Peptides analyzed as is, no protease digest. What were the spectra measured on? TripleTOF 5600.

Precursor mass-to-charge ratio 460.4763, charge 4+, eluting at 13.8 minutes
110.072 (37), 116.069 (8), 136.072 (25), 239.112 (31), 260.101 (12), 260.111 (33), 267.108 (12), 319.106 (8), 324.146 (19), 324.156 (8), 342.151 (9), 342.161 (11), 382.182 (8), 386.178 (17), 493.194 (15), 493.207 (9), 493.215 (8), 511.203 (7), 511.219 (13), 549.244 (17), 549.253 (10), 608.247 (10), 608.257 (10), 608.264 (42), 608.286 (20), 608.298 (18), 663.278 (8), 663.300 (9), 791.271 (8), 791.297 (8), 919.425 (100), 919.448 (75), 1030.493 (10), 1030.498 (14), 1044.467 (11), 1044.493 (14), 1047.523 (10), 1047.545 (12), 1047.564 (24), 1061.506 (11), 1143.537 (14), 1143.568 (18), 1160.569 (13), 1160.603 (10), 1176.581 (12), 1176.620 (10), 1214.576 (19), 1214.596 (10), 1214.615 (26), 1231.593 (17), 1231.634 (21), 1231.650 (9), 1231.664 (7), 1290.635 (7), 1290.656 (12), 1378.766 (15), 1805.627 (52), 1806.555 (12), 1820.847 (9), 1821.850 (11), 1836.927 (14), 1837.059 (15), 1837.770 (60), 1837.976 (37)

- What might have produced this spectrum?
  HTFYNELRVAPEEHP (prob. 0.99)

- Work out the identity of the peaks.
  110.072: Imm-H
116.069: y1
136.072: Imm-Y
239.112: b2
382.182: y3
386.178: b3
493.207: y4-H2O
511.219: y4
549.244: b4
608.264: y5
663.278: b5
1030.498: y9-NH3
1044.493: b8-NH3
1047.564: y9
1061.506: b8
1143.568: b9-NH3
1160.569: b9
1176.620: y10
1214.596: b10-NH3
1231.634: b10
1290.635: y11

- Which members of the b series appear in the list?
  b2, b3, b4, b5, b8, b9 and b10.

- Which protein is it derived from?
  Actin, cytoplasmic 2 (ACTG1, P63261), residues 88 to 102; number of other genes with the same peptide: 8.

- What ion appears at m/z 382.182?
  The peak at m/z 382.182 comes from y3, that is, the last 3 residues (EHP), charge 1+.